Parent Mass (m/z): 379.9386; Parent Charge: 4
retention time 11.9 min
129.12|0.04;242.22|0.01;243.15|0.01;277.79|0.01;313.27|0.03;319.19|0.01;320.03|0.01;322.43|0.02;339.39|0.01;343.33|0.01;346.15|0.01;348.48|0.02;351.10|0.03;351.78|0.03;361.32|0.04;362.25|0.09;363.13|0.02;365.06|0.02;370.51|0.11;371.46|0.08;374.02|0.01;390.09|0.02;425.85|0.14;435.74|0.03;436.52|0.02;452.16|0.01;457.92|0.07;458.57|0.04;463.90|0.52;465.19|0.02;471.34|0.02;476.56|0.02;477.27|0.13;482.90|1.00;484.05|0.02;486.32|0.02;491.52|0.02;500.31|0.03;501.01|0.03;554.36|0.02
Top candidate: AGNFKEMNAAHQAK, 99%
PTMs: none; Precursor mass error: +0.0 ppm; Bonds covered: 5 of 13; Precursor neutral mass: 1515.725 Da
Fragment matches:
* 313.27 = y6++
* 362.25 = a4
* 370.51 = y7++
* 425.85 = y11+++
* 435.74 = y8++
* 463.90 = y12+++

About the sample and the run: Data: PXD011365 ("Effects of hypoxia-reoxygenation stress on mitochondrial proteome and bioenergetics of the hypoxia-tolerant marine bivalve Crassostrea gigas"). Sample from Magallana gigas. Conditions of this sample: material: gill mitochondria. Digested with trypsin. Ion dissociation was performed by CID. The fragment scans are low resolution (about ±0.5 m/z).